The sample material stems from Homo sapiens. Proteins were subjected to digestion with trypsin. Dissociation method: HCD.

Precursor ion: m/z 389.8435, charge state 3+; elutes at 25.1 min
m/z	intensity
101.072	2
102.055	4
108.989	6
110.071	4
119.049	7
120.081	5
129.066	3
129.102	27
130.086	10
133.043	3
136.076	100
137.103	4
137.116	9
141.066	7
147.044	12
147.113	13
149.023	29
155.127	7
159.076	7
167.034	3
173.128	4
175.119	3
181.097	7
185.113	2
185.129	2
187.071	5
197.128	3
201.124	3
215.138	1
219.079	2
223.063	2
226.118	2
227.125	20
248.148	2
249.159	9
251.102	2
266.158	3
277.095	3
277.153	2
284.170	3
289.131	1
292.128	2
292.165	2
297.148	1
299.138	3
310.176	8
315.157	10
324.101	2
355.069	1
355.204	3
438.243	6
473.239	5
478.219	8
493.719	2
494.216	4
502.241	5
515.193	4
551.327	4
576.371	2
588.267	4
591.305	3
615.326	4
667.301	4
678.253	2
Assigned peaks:
- imm(Y), 136.076
- y_1-18, 129.102
- y_1, 147.113
- y_1-17, 130.086
- y_2, 310.176
- y_3, 473.239
- y_4, 588.267
- y_7-17(2+), 494.216
- imm(C(cam)), 133.043
- b_2, 292.128
- b_5-17, 678.253
- y_2-18, 292.165
- imm(Q), 101.072
Peptide: YQC(cam)KN(deam)YYK
P(correct): 98%
PTMs: carbamidomethylation on C3 and deamidation on N5
Molecular formula: C53H74N12O16S
Theoretical neutral mass: 1166.5066 Da
Share of listed intensity explained: 42%
Backbone bonds with an ion: 5 of 7
Protein's organism: Homo sapiens
Order not shown by the fragments: Y1-Q2, C3-K4